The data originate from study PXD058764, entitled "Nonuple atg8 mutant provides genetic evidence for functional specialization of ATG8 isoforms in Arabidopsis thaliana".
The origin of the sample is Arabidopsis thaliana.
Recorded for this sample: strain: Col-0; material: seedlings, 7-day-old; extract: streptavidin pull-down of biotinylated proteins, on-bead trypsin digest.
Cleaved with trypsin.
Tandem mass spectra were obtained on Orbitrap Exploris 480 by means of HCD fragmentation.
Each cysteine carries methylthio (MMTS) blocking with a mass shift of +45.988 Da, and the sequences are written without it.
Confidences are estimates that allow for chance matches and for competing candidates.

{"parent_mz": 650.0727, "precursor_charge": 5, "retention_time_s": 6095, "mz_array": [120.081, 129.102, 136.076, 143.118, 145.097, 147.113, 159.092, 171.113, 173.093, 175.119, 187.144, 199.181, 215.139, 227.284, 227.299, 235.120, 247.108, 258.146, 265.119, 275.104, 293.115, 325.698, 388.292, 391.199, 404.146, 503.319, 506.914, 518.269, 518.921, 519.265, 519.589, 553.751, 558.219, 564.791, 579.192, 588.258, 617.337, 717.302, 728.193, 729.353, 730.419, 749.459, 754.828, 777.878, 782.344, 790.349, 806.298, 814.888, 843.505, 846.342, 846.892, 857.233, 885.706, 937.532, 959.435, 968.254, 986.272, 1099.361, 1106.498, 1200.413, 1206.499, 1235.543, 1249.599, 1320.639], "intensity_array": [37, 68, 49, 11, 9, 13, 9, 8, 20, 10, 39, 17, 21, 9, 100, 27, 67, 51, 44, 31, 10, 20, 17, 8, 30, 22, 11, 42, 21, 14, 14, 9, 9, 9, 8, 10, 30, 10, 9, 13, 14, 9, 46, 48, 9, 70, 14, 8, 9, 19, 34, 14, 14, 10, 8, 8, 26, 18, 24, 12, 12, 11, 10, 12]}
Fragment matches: [(147.113, "y1"), (388.292, "y3"), (503.319, "y4"), (325.698, "y5^2"), (749.459, "y6"), (937.532, "y8"), (1249.599, "y10"), (1320.639, "y11"), (729.353, "y12^2"), (777.878, "y13^2"), (518.921, "y13^3"), (293.115, "b2"), (129.102, "y1-18"), (275.104, "b2-18"), (404.146, "b3-18"), (265.119, "a2"), (391.199, "internal FDK"), (120.081, "Imm-F"), (136.076, "Imm-Y")]
Call: EYEATLEECCAKDDPHACYSTVFDKLK
Estimated confidence: highly likely, 90%
Molecular formula: C137H208N32O47S6
Monoisotopic mass: 3245.3194 Da
Precursor mass error: +2.4 ppm
Share of listed intensity explained: 33%
Bonds covered: 11 of 26
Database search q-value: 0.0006
Source protein: Albumin (ALB, P02769)
Neutral mass: 3245.327 Da
Stretches of unproven order: E1-Y2, E3-D14, C18-Y19, S20-T21, K25-L26